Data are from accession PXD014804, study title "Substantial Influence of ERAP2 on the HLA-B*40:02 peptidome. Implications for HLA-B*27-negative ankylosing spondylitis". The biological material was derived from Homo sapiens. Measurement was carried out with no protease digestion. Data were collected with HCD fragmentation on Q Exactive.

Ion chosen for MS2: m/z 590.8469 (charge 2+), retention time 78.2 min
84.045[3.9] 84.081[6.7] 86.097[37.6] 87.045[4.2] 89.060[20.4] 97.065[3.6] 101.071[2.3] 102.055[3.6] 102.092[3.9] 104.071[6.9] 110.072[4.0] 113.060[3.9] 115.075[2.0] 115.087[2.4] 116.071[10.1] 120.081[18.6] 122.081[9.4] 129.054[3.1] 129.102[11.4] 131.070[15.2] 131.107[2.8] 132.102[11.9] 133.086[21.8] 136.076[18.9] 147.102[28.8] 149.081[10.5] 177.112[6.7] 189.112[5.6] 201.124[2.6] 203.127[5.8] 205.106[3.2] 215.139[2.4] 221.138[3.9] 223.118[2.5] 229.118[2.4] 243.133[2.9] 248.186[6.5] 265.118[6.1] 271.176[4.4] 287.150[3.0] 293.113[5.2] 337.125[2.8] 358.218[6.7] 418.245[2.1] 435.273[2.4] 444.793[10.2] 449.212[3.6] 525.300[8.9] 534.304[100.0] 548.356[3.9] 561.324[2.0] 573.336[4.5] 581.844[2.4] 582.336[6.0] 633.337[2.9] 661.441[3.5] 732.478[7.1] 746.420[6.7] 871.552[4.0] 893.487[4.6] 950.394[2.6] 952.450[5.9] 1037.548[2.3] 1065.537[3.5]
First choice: YERAIIFRL (secure, 99%)
Calculated mass: 1179.6764 Da; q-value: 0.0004; Organism: Homo sapiens
Fragment annotation:
84.045  imm(E-H2O)
86.097  imm(L/I)
102.055  imm(E)
120.081  imm(F)
132.102  y1
136.076  imm(Y)
265.118  a2
271.176  y2-NH3
293.113  b2
418.245  y3-NH3
435.273  y3
444.793  y7++
449.212  b3
525.300  b8++
548.356  y4
581.844  parent-H2O++
582.336  parent-NH3++
633.337  b5
661.441  y5
732.478  y6
746.420  b6
871.552  y7-NH3
893.487  b7